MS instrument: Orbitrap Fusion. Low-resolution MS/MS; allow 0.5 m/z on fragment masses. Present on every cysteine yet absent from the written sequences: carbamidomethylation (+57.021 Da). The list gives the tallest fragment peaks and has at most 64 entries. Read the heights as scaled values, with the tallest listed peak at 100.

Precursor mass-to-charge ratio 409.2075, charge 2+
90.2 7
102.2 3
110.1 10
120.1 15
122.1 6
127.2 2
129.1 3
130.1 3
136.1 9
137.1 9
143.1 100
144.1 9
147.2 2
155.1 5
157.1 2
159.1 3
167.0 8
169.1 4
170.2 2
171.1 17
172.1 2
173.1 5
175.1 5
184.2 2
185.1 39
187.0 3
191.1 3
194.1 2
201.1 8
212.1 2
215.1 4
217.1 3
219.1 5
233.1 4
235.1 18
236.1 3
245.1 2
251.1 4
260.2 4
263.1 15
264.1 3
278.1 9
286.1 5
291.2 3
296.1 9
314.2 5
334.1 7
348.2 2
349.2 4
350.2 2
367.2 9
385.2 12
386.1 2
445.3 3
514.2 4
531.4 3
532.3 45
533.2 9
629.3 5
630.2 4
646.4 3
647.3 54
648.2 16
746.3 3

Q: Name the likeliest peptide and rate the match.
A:
#1 AVDFAER(+10.01), 99%

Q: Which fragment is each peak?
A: immonium F = 120.1, a2 = 143.1, y1-H2O = 167.0, b2 = 171.1, y1 = 185.1, b3 = 286.1, y2-H2O = 296.1, y2 = 314.2, y3-H2O = 367.2, y3 = 385.2, y3 isotope = 386.1, y4-H2O = 514.2, y4 = 532.3, y4 isotope = 533.2, y5-H2O = 629.3, y5 = 647.3, y5 isotope = 648.2, y6 = 746.3

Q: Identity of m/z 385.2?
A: The ion at m/z 385.2 is y3, corresponding to the last 3 residues (AER), charge 1+.